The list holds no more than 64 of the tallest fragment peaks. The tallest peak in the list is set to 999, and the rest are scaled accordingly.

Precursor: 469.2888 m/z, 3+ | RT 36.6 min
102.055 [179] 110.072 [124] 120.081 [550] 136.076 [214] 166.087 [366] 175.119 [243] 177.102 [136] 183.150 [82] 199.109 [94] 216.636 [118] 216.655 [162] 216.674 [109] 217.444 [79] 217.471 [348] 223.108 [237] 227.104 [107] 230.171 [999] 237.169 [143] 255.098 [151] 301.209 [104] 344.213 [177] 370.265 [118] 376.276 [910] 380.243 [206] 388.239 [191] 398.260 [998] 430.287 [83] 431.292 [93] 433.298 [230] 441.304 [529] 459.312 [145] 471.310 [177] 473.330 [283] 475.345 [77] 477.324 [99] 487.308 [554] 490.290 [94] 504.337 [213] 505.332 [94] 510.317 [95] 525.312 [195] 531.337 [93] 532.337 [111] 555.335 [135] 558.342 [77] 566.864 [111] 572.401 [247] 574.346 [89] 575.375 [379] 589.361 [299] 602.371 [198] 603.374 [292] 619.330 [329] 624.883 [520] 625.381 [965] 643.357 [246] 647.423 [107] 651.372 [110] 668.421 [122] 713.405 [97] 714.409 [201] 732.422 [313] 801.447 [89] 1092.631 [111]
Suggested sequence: (tmt)-M(ox)LELVAQK(tmt)
Assignment confidence: 99%
Theoretical neutral mass: 1404.8416 Da
Intensity explained: 29%
Bonds covered: 6 of 7
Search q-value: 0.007
Protein's organism: Rattus norvegicus
Precursor neutral mass: 1404.845 Da
Order not fixed by the main ion series: M1-L2
Peaks accounted for: 102.055 E immonium | 230.171 cleaved tag | 376.276 y1 | 487.308 y2-NH3 | 490.290 b2 | 504.337 y2 | 555.335 b3-CH4SO | 558.342 y3-NH3 | 575.375 y3 | 619.330 b3 | 668.421 b4-CH4SO | 714.409 b4-H2O | 732.422 b4

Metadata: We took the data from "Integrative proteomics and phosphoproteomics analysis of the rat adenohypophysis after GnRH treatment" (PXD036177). Sample species: Rattus norvegicus. Sample conditions: material: adenohypophysis; multiplexed conditions: negative control and GnRH (gonadorelin) treated. Protease used: trypsin. The spectra come from Q Exactive HF, and fragmentation was by HCD.